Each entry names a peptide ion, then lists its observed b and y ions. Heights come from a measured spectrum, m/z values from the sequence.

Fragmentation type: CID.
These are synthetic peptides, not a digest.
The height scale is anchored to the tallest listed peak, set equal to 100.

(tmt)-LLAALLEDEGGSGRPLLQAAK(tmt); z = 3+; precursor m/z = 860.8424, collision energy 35
343.254 28 b1
376.276 18 y1
447.313 13 y2
456.338 32 b2
485.318 8 y7++
518.350 13 y3
527.375 37 b3
563.369 4 y8++
591.880 4 y9++
598.413 49 b4
635.396 7 y10++
646.409 11 y4
663.906 10 y11++
692.417 86 y12++
711.497 47 b5
756.938 100 y13++
759.493 10 y5
806.449 41 b14++
814.452 54 y14++
824.581 36 b6
872.577 2 y6
878.973 21 y15++
911.517 8 b16++
935.515 43 y16++
953.623 21 b7
968.059 8 b17++
969.629 40 y7
992.057 50 y17++
1027.576 55 y18++
1032.089 14 b18++
1063.094 76 y19++
1067.607 16 b19++
1068.650 57 b8
1103.126 12 b20++
1119.636 83 y20++
1125.731 2 y8
1182.752 2 y9
1197.693 18 b9
1254.714 4 b10
1269.784 2 y10
1311.736 2 b11
1383.827 2 y12
1398.768 2 b12
1455.789 1 b13
1512.870 2 y13
1611.890 2 b14
1627.896 1 y14
1756.939 2 y15

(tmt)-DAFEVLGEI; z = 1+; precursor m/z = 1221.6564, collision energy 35
345.197 2 b1
416.234 5 b2
563.303 13 b3
692.345 63 b4
791.414 82 b5
904.498 78 b6
961.519 34 b7
1090.562 100 b8

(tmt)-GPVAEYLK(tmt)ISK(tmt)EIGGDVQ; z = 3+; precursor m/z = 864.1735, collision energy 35
554.350 14 b4
658.903 100 b8++
683.393 43 b5
715.445 43 b9++
758.961 29 b10++
846.456 29 b6
937.590 14 b11++
954.564 43 y13++
959.540 14 b7
1002.111 29 b12++
1019.085 14 y14++
1054.604 14 y15++
1058.653 57 b13++
1152.664 43 y17++
1161.631 43 y9
1173.188 57 b16++
1222.722 29 b17++
1274.715 29 y10

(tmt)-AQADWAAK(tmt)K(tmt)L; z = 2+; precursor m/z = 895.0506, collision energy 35
301.207 8 b1
429.266 16 b2
489.360 11 y2
500.303 10 b3
587.889 71 y6++
615.330 100 b4
645.403 5 y7++
650.874 8 b8++
680.921 4 y8++
744.951 11 y9++
801.409 17 b5
829.503 73 b9++
846.618 19 y3
872.446 22 b6
917.655 25 y4
943.484 10 b7
988.692 23 y5
1174.771 94 y6
1289.798 13 y7
1300.741 10 b8
1360.835 12 y8
1488.894 9 y9

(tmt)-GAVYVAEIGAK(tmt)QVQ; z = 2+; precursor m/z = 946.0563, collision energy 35
287.192 2 b1
358.229 9 b2
457.297 19 b3
620.361 30 b4
719.429 29 b5
731.461 9 y4
759.458 33 b11++
790.466 18 b6
802.498 8 y5
823.488 52 b12++
859.520 49 y6
873.022 100 b13++
919.509 31 b7
972.604 20 y7
1032.593 23 b8
1089.614 8 b9
1101.646 14 y8
1160.651 6 b10
1172.684 28 y9
1271.752 13 y10
1434.815 14 y11
1517.909 3 b11
1533.884 3 y12
1604.921 1 y13

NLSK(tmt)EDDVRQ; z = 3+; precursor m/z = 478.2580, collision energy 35
228.134 15 b2
303.178 3 y2
315.166 2 b3
336.716 4 b4++
401.237 6 b5++
402.246 13 y3
458.750 5 b6++
516.264 4 b7++
517.273 8 y4
559.804 16 y7++
565.798 2 b8++
603.320 100 y8++
632.300 10 y5
643.849 8 b9++
659.862 2 y9++
761.342 13 y6

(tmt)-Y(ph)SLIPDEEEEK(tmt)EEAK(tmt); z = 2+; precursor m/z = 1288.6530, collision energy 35
376.276 8 y1
447.313 7 y2
473.200 8 b1
560.232 13 b2
576.355 9 y3
673.316 30 b3
705.398 6 y4
725.396 1 y8++
786.400 72 b4
789.917 2 y9++
847.430 3 y10++
883.453 3 b5
895.957 16 y11++
952.499 9 y12++
998.480 51 b6
1009.041 11 y13++
1052.557 13 y14++
1062.656 22 y5
1065.500 4 b13++
1101.019 9 b14++
1127.522 11 b7
1191.698 31 y6
1256.565 33 b8
1320.741 11 y7
1385.608 7 b9
1449.784 8 y8
1514.650 9 b10
1578.826 50 y9
1693.853 4 y10
1790.906 100 y11
1871.908 2 b11
1903.990 7 y12

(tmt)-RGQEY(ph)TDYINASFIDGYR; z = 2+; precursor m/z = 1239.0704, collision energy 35
386.271 5 b1
395.204 36 y3
443.293 1 b2
510.231 2 y4
571.351 5 b3
623.315 2 y5
659.825 2 y11++
700.394 14 b4
717.338 1 y12++
718.326 3 b9++
767.862 2 y13++
770.383 8 y6
775.348 3 b10++
810.866 3 b11++
854.383 4 b12++
857.415 8 y7
889.377 2 y14++
927.917 3 b13++
928.452 9 y8
943.424 3 b5
953.898 3 y15++
984.459 4 b14++
1041.972 5 b15++
1042.495 18 y9
1044.471 9 b6
1046.438 3 y17++
1070.483 2 b16++
1152.015 6 b17++
1155.579 13 y10
1159.498 100 b7
1318.643 73 y11
1322.562 6 b8
1433.670 5 y12
1435.646 10 b9
1534.717 3 y13
1549.689 8 b10
1620.726 6 b11
1777.747 8 y14
1854.826 2 b13
1906.790 2 y15
1967.910 5 b14

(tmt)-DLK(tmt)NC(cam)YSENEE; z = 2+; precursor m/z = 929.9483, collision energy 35
345.197 13 b1
458.281 4 b2
545.310 12 b5++
626.842 11 b6++
670.358 23 b7++
734.879 58 b8++
770.284 5 y6
791.900 55 b9++
815.539 11 b3
856.422 100 b10++
929.582 2 b4
930.315 2 y7
1044.357 1 y8
1089.613 3 b5
1252.676 8 b6
1339.708 4 b7
1401.615 4 y9
1468.751 5 b8
1514.699 15 y10

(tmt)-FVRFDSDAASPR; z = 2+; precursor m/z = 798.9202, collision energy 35
272.172 3 y2
359.204 2 y3
377.239 4 b1
430.241 1 y4
476.307 4 b2
483.220 6 y9++
501.278 98 y5
548.785 7 b7++
584.303 2 b8++
610.805 2 y11++
616.305 2 y6
619.822 4 b9++
632.408 5 b3
663.338 5 b10++
703.337 47 y7
711.864 6 b11++
779.477 2 b4
818.364 2 y8
894.503 56 b5
965.432 7 y9
981.536 2 b6
1096.562 100 b7
1167.600 2 b8
1238.637 4 b9
1325.669 6 b10
1422.721 4 b11

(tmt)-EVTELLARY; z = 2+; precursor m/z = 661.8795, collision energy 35
338.182 4 y2
359.213 39 b1
409.219 6 y3
458.281 28 b2
522.303 7 y4
559.329 17 b3
571.343 100 b8++
635.388 56 y5
688.371 80 b4
764.430 8 y6
801.456 83 b5
865.478 32 y7
914.540 46 b6
964.546 42 y8
985.577 27 b7

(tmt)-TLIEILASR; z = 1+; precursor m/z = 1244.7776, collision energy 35
444.302 17 b2
446.272 3 y4
557.386 25 b3
559.356 29 y5
686.429 96 b4
688.399 3 y6
799.513 97 b5
801.483 6 y7
912.597 100 b6
914.567 7 y8
983.634 88 b7
1070.666 46 b8